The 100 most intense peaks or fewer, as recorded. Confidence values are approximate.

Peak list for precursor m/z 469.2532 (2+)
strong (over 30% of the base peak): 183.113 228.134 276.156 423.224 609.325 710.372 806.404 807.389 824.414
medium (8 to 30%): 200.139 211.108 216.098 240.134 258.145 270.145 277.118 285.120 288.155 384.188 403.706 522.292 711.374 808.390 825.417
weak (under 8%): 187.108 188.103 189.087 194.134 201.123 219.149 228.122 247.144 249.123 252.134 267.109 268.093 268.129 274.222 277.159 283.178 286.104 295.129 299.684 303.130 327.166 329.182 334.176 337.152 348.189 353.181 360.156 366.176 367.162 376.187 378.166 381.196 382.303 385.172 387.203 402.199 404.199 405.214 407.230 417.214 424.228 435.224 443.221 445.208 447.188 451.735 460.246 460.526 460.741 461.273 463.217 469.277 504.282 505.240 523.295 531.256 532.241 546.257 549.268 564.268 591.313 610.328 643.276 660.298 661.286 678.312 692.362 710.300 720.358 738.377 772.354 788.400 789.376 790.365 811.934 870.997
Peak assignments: 187.108 internal SV, 188.103 internal NT-CO, 189.087 internal TS, 200.139 a2, 211.108 b2-NH3, 216.098 internal NT, 219.149 internal VF-CO, 228.134 b2, 247.144 internal VF, 249.123 internal FE-CO, 258.145 y2-H2O, 270.145 internal TSV-H2O, 276.156 y2, 277.118 internal FE, 277.159 y2 isotope, 285.120 internal NTS-H2O, 288.155 internal TSV, 303.130 internal NTS, 329.182 b3, 334.176 internal SVF, 376.187 internal VFE, 402.199 internal NTSV, 403.706 y7-H2O++, 404.199 y7-NH3++, 405.214 y3-H2O, 423.224 y3, 424.228 y3 isotope, 435.224 internal TSVF, 460.246 parent-H2O++, 460.741 parent-NH3++, 463.217 internal SVFE, 504.282 y4-H2O, 522.292 y4, 523.295 y4 isotope, 591.313 y5-H2O, 609.325 y5, 610.328 y5 isotope, 692.362 y6-H2O, 710.372 y6, 711.374 y6 isotope, 806.404 y7-H2O, 807.389 y7-NH3, 808.390 y7-NH3 isotope, 824.414 y7, 825.417 y7 isotope
Assignment: INTSVFEK - 0.99
Modifications: none
Molecular formula: C42H68N10O14
Theoretical neutral mass: 936.4916 Da
Error: +0.2 ppm
Matched intensity: 78%
Bond coverage: 6 of 7
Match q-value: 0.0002
Protein's organism: Chlorobaculum tepidum
Observed mass: 936.492 Da
Order not fixed by the main ion series: E7-K8

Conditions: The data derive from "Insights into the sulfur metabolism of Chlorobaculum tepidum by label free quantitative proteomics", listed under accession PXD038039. The specimen is from Chlorobaculum tepidum TLS. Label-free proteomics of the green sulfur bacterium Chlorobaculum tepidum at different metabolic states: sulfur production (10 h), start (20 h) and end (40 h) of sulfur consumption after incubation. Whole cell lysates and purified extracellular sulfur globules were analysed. Sample details: material: extracellular sulfur globules; time: 20 hours post incubation. Peptides were produced with trypsin as the protease. Which fragmentation method? HCD.